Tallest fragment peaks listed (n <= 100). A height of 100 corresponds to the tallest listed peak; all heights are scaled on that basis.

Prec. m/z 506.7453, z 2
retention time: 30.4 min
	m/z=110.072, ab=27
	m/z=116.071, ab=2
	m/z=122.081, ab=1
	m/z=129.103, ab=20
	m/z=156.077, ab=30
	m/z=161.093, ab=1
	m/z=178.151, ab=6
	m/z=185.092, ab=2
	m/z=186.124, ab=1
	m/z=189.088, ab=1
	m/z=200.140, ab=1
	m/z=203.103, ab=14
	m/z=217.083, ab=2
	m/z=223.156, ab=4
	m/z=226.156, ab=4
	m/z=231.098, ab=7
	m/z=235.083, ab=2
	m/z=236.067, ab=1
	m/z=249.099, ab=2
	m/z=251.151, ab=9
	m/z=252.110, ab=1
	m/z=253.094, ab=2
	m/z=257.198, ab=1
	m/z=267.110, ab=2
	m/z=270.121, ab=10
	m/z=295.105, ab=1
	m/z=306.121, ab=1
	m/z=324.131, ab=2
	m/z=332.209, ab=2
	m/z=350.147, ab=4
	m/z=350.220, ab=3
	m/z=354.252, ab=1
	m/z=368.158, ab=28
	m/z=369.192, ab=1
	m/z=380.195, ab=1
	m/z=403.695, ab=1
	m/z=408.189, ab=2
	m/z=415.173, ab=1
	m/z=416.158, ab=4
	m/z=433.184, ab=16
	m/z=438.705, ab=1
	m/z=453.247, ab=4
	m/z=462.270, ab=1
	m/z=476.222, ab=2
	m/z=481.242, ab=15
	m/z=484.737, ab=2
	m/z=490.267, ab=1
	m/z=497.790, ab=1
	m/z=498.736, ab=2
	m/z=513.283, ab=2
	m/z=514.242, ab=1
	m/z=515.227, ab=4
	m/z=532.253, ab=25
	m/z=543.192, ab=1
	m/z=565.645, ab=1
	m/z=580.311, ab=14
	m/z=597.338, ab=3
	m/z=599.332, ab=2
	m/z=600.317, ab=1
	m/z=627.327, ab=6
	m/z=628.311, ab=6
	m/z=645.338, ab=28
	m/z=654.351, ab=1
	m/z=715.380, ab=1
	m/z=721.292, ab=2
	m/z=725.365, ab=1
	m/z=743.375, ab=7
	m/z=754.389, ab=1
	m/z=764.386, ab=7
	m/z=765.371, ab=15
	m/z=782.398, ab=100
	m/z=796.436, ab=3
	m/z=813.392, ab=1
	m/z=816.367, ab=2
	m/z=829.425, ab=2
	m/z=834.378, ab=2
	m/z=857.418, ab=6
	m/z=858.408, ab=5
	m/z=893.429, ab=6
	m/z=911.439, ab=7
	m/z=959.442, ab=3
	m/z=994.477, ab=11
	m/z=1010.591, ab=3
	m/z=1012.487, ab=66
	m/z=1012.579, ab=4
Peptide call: TEHLVYNH [99%]
Modifications: none | Elemental formula: C45H65N13O14 | Monoisotopic mass: 1011.4774 Da | Mass error: -1.3 ppm | Cleavages seen: 7 of 7 | Protein match: Kunitz-type protease inhibitor 1 (SPINT1, O43278) | Neutral mass: 1011.476 Da
Peaks accounted for: 110.072: Imm-H | 156.077: y1 | 203.103: a2 | 223.156: HL-CO internal | 231.098: b2 | 249.099: EH-H2O internal | 251.151: HL internal | 252.110: y2-H2O | 253.094: y2-NH3 | 267.110: EH internal | 270.121: y2 | 350.147: b3-H2O | 350.220: HLV internal | 368.158: b3 | 380.195: EHL internal | 415.173: y3-H2O | 416.158: y3-NH3 | 433.184: y3 | 453.247: a4 | 481.242: b4 | 490.267: LVYN internal | 513.283: HLVY internal | 514.242: y4-H2O | 515.227: y4-NH3 | 532.253: y4 | 580.311: b5 | 628.311: y5-NH3 | 645.338: y5 | 715.380: a6 | 725.365: b6-H2O | 743.375: b6 | 765.371: y6-NH3 | 782.398: y6 | 829.425: a7 | 857.418: b7 | 893.429: y7-H2O | 911.439: y7 | 1012.487: p

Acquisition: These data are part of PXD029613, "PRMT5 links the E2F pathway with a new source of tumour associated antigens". In terms of species, the sample is from Homo sapiens. A protease was not used on the sample before the peptides were measured. The experiment used Orbitrap Fusion Lumos as its mass spectrometer.